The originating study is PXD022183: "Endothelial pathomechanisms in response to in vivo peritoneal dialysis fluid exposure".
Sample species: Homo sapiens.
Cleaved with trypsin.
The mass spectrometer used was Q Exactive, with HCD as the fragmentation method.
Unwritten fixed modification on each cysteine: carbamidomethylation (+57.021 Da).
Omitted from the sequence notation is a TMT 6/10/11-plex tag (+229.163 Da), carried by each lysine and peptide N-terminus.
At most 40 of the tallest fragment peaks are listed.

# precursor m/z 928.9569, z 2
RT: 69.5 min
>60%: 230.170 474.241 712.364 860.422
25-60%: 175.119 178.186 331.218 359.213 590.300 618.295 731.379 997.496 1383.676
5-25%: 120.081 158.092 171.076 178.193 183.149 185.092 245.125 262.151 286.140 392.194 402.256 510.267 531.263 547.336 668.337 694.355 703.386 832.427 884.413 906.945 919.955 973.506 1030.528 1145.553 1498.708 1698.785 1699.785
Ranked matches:
1. EDGSLEIGDTTTFSR [99%]
Modified residues: only the fixed ones; Molecular formula: C75[13C]4H126N19[15N]O31; Precursor error: -0.5 ppm; Explained intensity: 83%; Cleavages seen: 12 of 14; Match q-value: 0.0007; Protein match: Ubiquitin-like modifier-activating enzyme 7 (UBA7, P41226); Protein's organism: Homo sapiens; Order taken from the database: T12-F13
Matched peaks: 120.081 immonium F | 158.092 y1-NH3 | 175.119 y1 | 230.170 whole tag | 245.125 y2-NH3 | 262.151 y2 | 286.140 internal IGD | 331.218 a1 | 359.213 b1 | 392.194 y3-NH3 | 474.241 b2 | 510.267 y4 | 531.263 b3 | 590.300 a4 | 618.295 b4 | 694.355 y6-H2O | 703.386 a5 | 712.364 y6 | 731.379 b5 | 832.427 a6 | 860.422 b6 | 884.413 y8 | 919.955 p-H2O^2 | 973.506 b7 | 997.496 y9 | 1030.528 b8 | 1145.553 b9 | 1383.676 y13 | 1498.708 y14